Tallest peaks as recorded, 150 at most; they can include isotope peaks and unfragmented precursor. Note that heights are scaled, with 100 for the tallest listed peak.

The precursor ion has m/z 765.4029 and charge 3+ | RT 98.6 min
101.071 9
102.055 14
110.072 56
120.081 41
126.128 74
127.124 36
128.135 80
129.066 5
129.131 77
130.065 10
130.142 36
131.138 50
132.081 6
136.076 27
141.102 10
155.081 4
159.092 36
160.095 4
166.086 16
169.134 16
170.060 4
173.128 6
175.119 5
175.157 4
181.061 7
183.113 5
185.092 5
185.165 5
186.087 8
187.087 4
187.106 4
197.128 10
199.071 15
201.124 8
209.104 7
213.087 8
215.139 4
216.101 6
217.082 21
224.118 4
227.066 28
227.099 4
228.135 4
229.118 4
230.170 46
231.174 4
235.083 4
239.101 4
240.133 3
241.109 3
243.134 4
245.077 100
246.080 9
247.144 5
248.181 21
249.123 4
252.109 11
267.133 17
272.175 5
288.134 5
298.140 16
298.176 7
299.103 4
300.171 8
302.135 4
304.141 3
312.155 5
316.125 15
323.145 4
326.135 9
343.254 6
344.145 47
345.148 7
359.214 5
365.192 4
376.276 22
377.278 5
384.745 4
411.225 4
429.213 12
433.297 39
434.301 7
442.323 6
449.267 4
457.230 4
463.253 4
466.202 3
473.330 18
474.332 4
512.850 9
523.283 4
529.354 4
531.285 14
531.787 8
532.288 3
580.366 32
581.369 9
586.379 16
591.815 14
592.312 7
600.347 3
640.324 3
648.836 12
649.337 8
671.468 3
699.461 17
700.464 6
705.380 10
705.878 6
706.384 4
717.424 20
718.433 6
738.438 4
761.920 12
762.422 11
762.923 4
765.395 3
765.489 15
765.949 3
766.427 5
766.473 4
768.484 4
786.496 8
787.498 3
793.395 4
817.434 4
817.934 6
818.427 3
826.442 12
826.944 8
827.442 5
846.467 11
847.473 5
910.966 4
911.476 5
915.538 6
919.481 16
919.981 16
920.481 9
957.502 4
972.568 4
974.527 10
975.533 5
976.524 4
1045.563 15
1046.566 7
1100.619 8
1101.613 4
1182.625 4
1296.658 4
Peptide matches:
* EDVIWELLNHAQEHFGK(+229.16) - 90%
PTMs: a TMT 6/10/11-plex tag on K17; Molecular formula: C102[13C]4H157N26[15N]O30; Monoisotopic mass: 2293.1694 Da; Error: +7.6 ppm; Intensity explained: 69%; Bond coverage: 15 of 16; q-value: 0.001; Species: Bos taurus; Residues whose order the peaks leave open: E1-D2
Fragment ions:
* 101.07 = Q immonium
* 102.06 = a1
* 110.07 = H immonium
* 120.08 = F immonium
* 126.13 = tag reporter
* 127.12 = tag reporter
* 128.14 = tag reporter
* 129.13 = tag reporter
* 130.14 = tag reporter
* 131.14 = tag reporter
* 159.09 = W immonium
* 160.10 = W immonium+i
* 209.10 = int(HA)
* 215.14 = int(EL-CO)
* 217.08 = a2
* 227.07 = b2-H2O
* 228.14 = int(LN)
* 230.17 = intact tag
* 231.17 = intact tag+i
* 243.13 = int(EL)
* 245.08 = b2
* 246.08 = b2+i
* 252.11 = int(NH)
* 272.18 = int(IW-CO)
* 300.17 = int(IW)
* 323.15 = int(NHA)
* 326.14 = b3-H2O
* 344.15 = b3
* 345.15 = b3+i
* 359.21 = y4²⁺
* 365.19 = int(LNH)
* 376.28 = y1
* 377.28 = y1+i
* 429.21 = int(IWE)
* 433.30 = y2
* 434.30 = y2+i
* 457.23 = b4
* 466.20 = int(HAQE)
* 523.28 = y7²⁺
* 580.37 = y3
* 581.37 = y3+i
* 591.82 = y8²⁺
* 592.31 = y8²⁺+i
* 640.32 = y9-NH3²⁺
* 648.84 = y9²⁺
* 649.34 = y9²⁺+i
* 705.38 = y10²⁺
* 705.88 = y10²⁺+i
* 706.38 = y10²⁺+2i
* 717.42 = y4
* 718.43 = y4+i
* 761.92 = y11²⁺
* 762.42 = y11²⁺+i
* 762.92 = y11²⁺+2i
* 765.40 = parent³⁺
* 817.43 = y12-H2O²⁺
* 817.93 = y12-NH3²⁺
* 826.44 = y12²⁺
* 826.94 = y12²⁺+i
* 827.44 = y12²⁺+2i
* 846.47 = y5
* 847.47 = y5+i
* 910.97 = y13-NH3²⁺
* 919.48 = y13²⁺
* 919.98 = y13²⁺+i
* 920.48 = y13²⁺+2i
* 957.50 = y6-NH3
* 974.53 = y6
* 975.53 = y6+i
* 1045.56 = y7
* 1046.57 = y7+i
* 1182.63 = y8
* 1296.66 = y9

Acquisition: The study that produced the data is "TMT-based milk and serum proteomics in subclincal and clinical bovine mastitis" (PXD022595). In terms of species, the sample is from Bos taurus. Recorded for this sample: material: serum. The digest was prepared with trypsin. Spectra from Q Exactive.